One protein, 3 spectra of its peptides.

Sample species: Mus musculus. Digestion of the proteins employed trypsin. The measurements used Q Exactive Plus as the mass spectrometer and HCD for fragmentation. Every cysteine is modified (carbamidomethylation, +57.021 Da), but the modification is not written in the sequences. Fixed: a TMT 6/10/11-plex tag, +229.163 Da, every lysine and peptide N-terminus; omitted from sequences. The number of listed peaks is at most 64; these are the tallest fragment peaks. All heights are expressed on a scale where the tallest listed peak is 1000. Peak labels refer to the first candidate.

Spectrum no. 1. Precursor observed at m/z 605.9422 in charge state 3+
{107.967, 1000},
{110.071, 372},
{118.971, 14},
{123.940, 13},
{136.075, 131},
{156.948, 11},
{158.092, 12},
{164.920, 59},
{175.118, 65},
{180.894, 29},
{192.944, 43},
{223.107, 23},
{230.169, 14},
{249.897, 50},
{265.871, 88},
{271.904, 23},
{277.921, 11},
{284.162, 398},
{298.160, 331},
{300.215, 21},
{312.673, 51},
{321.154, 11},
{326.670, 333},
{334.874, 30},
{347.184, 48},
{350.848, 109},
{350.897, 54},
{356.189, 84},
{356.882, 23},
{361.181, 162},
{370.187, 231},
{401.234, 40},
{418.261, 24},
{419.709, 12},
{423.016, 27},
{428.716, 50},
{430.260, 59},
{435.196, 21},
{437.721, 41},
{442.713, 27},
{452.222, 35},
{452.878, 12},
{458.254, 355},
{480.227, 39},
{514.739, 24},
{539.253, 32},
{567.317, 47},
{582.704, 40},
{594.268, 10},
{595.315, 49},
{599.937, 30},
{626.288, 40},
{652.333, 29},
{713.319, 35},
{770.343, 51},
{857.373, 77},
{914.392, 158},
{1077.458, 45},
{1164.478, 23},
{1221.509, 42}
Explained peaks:
ion	m/z
y1	175.118
y4	452.222
y5	539.253
y6	626.288
y7	713.319
y8	770.343
y9	857.373
y10	914.392
y11	1077.458
y12	1164.478
y13	1221.509
b3	401.234
b4	458.254
b5	595.315
b5^2+	298.160
b6	652.333
b6^2+	326.670
b7^2+	370.187
b9^2+	480.227
y1-17	158.092
y2-17	321.154
y4-17	435.196
b7-18^2+	361.181
b8-18^2+	442.713
b10-18^2+	514.739
a4	430.260
a5	567.317
prec-18^3+	599.937
imm. H	110.071
imm. Y	136.075
cleaved tag	230.169
Best hit: GGGGHGSYGSGSSSGGYR
Est. probability: 0.99

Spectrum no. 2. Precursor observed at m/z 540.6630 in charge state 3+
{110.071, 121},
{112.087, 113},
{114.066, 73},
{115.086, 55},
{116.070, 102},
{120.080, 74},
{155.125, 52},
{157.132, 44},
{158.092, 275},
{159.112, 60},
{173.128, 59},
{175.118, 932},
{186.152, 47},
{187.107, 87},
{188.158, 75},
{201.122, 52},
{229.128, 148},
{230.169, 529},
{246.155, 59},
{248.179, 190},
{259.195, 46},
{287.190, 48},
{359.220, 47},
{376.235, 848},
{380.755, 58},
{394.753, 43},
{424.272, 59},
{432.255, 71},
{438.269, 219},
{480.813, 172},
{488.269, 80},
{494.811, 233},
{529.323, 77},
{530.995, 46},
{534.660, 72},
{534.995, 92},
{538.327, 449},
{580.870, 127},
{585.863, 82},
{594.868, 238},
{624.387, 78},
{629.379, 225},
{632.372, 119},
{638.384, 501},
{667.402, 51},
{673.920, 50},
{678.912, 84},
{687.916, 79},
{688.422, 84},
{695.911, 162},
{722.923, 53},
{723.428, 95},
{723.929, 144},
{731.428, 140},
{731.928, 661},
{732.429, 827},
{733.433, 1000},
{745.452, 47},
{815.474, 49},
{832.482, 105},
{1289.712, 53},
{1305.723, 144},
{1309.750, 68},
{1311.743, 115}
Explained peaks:
ion	m/z
y1	175.118
y2	246.155
y4	432.255
y6	632.372
y7	745.452
y8	832.482
y11^2+	667.402
b1	287.190
b4^2+	394.753
b5^2+	438.269
b6^2+	494.811
b7^2+	538.327
b8^2+	594.868
b9^2+	638.384
b10^2+	687.916
y1-17	158.092
y2-17	229.128
b7-18^2+	529.323
b8-18^2+	585.863
b9-18^2+	629.379
b10-18^2+	678.912
a1	259.195
prec-18^3+	534.660
imm. R-17	112.087
cleaved tag	230.169
prec-18^3+ M+1	534.995
b10^2+ M+1	688.422
Best hit: GGSKSISISVAR
Est. probability: 0.99

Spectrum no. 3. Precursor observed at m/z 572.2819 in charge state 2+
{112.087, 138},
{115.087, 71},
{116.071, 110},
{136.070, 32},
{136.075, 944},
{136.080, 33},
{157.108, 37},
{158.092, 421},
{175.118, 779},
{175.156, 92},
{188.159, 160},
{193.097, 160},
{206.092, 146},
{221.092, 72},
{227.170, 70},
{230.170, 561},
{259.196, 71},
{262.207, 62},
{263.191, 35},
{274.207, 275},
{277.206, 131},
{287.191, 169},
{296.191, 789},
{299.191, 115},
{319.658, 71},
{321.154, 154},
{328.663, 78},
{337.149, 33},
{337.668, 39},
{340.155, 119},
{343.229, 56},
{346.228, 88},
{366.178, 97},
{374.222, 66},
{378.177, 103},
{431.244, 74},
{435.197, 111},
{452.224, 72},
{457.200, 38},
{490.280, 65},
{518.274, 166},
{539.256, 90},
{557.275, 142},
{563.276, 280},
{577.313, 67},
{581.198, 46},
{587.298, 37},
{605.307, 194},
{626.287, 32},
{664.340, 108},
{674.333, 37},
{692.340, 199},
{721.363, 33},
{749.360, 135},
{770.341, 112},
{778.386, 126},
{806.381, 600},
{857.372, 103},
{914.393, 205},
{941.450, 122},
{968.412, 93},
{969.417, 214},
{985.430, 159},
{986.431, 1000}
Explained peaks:
ion	m/z
y1	175.118
y4	452.224
y5	539.256
y6	626.287
y8	770.341
y9	857.372
b1	287.191
b2	374.222
b3	431.244
b4	518.274
b5	605.307
b6	692.340
b7	749.360
b8	806.381
y1-18	157.108
y1-17	158.092
y2-17	321.154
y3-17	378.177
y4-17	435.197
b5-18	587.298
b6-18	674.333
a1	259.196
a2	346.228
a4	490.280
a5	577.313
a6	664.340
a7	721.363
a8	778.386
prec-18^2+	563.276
internal-GY-28	193.097
internal-GY	221.092
imm. R-17	112.087
imm. Y	136.075
cleaved tag	230.170
Best hit: GSGSSSGGYR
Est. probability: 0.99

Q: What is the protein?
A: Keratin, type II cytoskeletal 1 (KRT1, P04264, Homo sapiens).

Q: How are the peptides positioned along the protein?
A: GGSKSISISVAR (71-82), GGGGHGSYGSGSSSGGYR (571-588), GSGSSSGGYR (579-588).

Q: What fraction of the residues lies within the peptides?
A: 5% coverage, from 30 of 644 residues.